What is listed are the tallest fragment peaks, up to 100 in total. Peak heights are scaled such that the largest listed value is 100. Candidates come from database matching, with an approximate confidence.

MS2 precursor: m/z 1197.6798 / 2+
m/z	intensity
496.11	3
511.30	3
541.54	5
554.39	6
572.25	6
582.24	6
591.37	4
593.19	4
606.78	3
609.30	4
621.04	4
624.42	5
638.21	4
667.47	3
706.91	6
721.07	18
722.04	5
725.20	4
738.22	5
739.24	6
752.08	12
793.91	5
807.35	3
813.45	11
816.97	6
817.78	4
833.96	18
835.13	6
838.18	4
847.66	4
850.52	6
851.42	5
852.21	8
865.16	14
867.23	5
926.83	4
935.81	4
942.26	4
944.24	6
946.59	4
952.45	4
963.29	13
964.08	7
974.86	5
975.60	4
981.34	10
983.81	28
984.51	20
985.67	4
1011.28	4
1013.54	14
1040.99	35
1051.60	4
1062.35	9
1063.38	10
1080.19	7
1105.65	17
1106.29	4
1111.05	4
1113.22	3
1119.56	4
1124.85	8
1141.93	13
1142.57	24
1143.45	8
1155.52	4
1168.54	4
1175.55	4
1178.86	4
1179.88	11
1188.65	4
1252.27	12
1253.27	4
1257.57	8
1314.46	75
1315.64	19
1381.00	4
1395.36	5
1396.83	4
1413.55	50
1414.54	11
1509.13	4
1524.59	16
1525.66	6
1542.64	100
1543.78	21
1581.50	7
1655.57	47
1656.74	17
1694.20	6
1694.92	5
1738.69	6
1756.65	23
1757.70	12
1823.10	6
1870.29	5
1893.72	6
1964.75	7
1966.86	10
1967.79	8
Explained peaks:
* 572.25 = y6+
* 813.45 = y8+
* 942.26 = y9+
* 1013.54 = y10+
* 1142.57 = y11+
* 1257.57 = y12+
* 1314.46 = y13+
* 1413.55 = y14+
* 1542.64 = y15+
* 1655.57 = y16+
* 1756.65 = y17+
* 1966.86 = y19+
* 983.81 = y19++
* 1040.99 = y20++
* 1105.65 = y21++
* 638.21 = b6+
* 739.24 = b7+
* 852.21 = b8+
* 981.34 = b9+
* 1252.27 = b12+
* 1581.50 = b15+
* 1893.72 = b18+
* 1964.75 = b19+
* 1524.59 = y15-H2O+
* 1738.69 = y17-H2O+
* 621.04 = b6-NH3+
* 721.07 = b7-H2O+
* 963.29 = b9-H2O+
* 1062.35 = b10-H2O+
* 1063.38 = b10-NH3+
* 1143.45 = y11+ 13C
* 1253.27 = b12+ 13C
* 1315.64 = y13+ 13C
* 1414.54 = y14+ 13C
* 1543.78 = y15+ 13C
* 1656.74 = y16+ 13C
* 1757.70 = y17+ 13C
* 1967.79 = y19+ 13C
Top hit: AIENPLTIEVGDEAELKAAGLIK
Posterior probability: 90%
Modifications: none
Share of listed intensity explained: 66%
Bonds covered: 16 of 22
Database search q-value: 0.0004
Organism: Trichococcus patagoniensis
Measured neutral mass: 2393.345 Da

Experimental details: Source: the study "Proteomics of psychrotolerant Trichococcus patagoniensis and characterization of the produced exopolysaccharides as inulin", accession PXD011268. The sample material stems from Trichococcus patagoniensis. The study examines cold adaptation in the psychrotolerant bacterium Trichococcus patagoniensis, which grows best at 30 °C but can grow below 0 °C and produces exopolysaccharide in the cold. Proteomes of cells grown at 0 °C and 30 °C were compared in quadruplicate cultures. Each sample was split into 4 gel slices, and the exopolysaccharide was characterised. The sample: strain: DSM 18806T; material: cells; treatment: growth at 0 °C; extract: French press lysate, in-gel tryptic digest; fraction: gel slice b. The proteins were cleaved with trypsin. Fragment spectra were generated by CID and measured on LTQ Orbitrap. Fragment m/z values are accurate only to about 0.5.